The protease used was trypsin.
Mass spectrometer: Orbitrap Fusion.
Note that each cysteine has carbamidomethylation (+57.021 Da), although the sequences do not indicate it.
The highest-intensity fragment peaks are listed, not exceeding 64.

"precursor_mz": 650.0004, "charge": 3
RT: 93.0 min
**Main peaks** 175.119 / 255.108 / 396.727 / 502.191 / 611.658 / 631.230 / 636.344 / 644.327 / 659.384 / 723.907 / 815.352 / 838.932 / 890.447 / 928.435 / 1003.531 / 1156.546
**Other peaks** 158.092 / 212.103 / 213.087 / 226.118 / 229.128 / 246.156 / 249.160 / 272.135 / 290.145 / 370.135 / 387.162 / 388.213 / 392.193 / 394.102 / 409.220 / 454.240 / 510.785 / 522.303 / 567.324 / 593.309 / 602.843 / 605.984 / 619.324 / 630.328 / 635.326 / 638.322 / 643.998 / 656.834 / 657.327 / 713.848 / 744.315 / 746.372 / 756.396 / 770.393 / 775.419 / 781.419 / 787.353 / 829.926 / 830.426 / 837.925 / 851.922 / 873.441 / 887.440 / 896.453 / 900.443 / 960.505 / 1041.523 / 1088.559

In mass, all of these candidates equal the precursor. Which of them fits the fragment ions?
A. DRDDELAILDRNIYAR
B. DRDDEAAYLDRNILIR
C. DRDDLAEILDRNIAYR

A
Matched b and y ion counts: 28 for A, 10 for B and 22 for C.

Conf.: confident
Fragment assignments:
y1-NH3	158.092
y1	175.119
y2-NH3	229.128
y2	246.156
b2-NH3	255.108
b2	272.135
b3-NH3	370.135
b3	387.162
y6-NH3²⁺	388.213
y3-NH3	392.193
y6²⁺	396.727
y3	409.220
y7²⁺	454.240
b4	502.191
y8²⁺	510.785
y4	522.303
y9²⁺	567.324
y10²⁺	602.843
y15³⁺	611.658
y5-NH3	619.324
b5	631.230
y5	636.344
parent-H2O³⁺	643.998
parent-NH3³⁺	644.327
b11²⁺	656.834
y11²⁺	659.384
b12²⁺	713.848
y12²⁺	723.907
b6	744.315
b13²⁺	770.393
y6-NH3	775.419
y13²⁺	781.419
a7	787.353
b7	815.352
y14-H2O²⁺	829.926
y14-NH3²⁺	830.426
y14²⁺	838.932
b14²⁺	851.922
b15²⁺	887.440
y7-NH3	890.447
a8	900.443
b8	928.435
y8-NH3	1003.531
b9	1041.523
b10	1156.546